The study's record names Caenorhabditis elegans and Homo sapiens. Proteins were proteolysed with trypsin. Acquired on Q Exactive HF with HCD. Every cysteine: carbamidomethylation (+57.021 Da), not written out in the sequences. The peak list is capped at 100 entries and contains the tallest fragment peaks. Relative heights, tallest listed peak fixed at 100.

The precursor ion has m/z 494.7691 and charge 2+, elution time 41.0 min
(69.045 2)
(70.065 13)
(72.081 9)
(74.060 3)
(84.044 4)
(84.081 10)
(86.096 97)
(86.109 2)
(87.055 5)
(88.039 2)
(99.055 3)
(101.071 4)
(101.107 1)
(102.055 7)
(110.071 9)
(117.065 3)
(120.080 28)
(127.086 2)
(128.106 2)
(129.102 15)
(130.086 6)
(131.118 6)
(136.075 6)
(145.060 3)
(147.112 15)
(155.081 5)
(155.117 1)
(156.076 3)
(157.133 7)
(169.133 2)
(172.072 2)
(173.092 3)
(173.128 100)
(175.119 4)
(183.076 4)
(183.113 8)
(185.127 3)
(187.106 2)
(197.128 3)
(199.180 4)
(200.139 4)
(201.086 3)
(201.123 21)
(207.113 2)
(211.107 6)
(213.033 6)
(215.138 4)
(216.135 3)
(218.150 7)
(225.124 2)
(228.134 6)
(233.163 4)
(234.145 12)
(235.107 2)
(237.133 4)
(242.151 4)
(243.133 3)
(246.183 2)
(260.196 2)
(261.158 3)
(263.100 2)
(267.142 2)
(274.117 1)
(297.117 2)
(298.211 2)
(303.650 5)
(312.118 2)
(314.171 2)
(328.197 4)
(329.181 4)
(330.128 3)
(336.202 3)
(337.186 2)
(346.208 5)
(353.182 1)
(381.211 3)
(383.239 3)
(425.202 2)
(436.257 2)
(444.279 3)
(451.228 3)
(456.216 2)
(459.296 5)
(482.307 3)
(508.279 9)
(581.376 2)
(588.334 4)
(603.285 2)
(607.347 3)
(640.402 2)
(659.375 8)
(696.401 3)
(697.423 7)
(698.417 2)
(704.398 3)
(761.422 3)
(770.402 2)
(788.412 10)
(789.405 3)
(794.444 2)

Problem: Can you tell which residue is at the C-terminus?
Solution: It is lysine (K).

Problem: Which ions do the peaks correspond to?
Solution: 147.11 y(1)+ +K; 218.15 y(2)+ +A; 346.21 y(3)+ +Q; 459.30 y(4)+ +L; 588.33 y(5)+ +E; 659.38 y(6)+ +A; 788.41 y(7)+ +E; 201.12 b(2)+ +SL; 129.10 y(1)-H2O+; 130.09 y(1)-NH3+; 200.14 y(2)-H2O+; 328.20 y(3)-H2O+; 329.18 y(3)-NH3+; 770.40 y(7)-H2O+; 183.11 b(2)-H2O+; 173.13 a(2)+; 173.09 int(EA-CO); 183.08 int(EA-H2O); 201.09 int(EA); 215.14 int(LE-CO); 225.12 int(LE-H2O); 242.15 int(LQ); 243.13 int(LE); 312.12 int(EAE-H2O); 314.17 int(LEA); 330.13 int(EAE); 84.04 immonium E-H2O; 84.08 immonium K-NH3; 86.10 immonium L/I; 101.07 immonium Q; 101.11 immonium K; 102.06 immonium E

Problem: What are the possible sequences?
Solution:
* SLEAELQAK, 0.99

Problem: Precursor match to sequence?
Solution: Since the calculated m/z is 494.7691, the error works out to 0.0 ppm.

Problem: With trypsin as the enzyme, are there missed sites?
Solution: Missed sites: 0.

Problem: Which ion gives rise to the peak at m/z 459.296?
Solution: At m/z 459.296 the ion is y(4)+, which denotes the last 4 residues (LQAK), charge 1+.